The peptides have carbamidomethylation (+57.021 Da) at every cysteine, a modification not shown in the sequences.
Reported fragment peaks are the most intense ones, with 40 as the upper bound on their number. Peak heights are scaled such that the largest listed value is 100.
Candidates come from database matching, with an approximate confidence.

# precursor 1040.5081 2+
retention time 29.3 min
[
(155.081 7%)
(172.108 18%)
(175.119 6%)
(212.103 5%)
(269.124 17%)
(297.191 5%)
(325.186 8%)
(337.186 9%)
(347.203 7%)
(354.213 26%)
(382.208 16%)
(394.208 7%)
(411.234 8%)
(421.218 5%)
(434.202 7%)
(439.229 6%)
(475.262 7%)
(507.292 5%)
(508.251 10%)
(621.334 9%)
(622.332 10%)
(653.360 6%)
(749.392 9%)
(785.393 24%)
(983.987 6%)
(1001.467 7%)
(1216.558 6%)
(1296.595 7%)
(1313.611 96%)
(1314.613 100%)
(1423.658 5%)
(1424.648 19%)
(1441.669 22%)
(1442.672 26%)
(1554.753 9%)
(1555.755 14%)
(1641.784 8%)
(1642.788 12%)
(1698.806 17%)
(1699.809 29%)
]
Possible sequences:
1. GGPGLGSIQPSQTDYFQATR	almost certain
Modifications: none
Elemental formula: C90H138N26O31
Calculated monoisotopic mass: 2079.0021 Da
Precursor mass error: -0.2 ppm
Bond coverage: 14 of 19
From protein: 2-oxoglutarate ferredoxin oxidoreductase subunit alpha (SAMN05660923_01080, A0A1H2VD18)
Position in protein: 107-126
Taxon: Tepidimicrobium xylanilyticum
Residues whose order the peaks leave open: G1-P3, S11-Q12, T13-D14, A18-T19
Peaks accounted for: int GP = 155.08; y1 = 175.12; b3 = 212.10; b4 = 269.12; int GPGL = 325.19; y3 = 347.20; a5 = 354.21; b5 = 382.21; a6 = 411.23; b6-H2O = 421.22; b6 = 439.23; y4 = 475.26; b7-H2O = 508.25; b8-H2O = 621.33; y5 = 622.33; b9-H2O = 749.39; y6 = 785.39; y8 = 1001.47; y10 = 1216.56; y11-NH3 = 1296.60; y11 = 1313.61; y11 M+1 = 1314.61; y12-H2O = 1423.66; y12-NH3 = 1424.65; y12 = 1441.67; y12 M+1 = 1442.67; y13 = 1554.75; y13 M+1 = 1555.76; y14 = 1641.78; y14 M+1 = 1642.79; y15 = 1698.81; y15 M+1 = 1699.81

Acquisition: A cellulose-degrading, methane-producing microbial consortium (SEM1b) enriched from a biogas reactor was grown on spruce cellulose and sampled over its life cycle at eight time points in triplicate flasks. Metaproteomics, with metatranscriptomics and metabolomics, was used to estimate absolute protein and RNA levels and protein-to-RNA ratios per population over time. Conditions of this sample: organism: SEM1b microbial consortium (Ruminiclostridium thermocellum, Coprothermobacter proteolyticus, Methanothermobacter thermautotrophicus and others); material: cells from culture; medium: spruce cellulose medium; time: 13 h. Cleaved with trypsin. How were the spectra acquired? On Q Exactive, using HCD.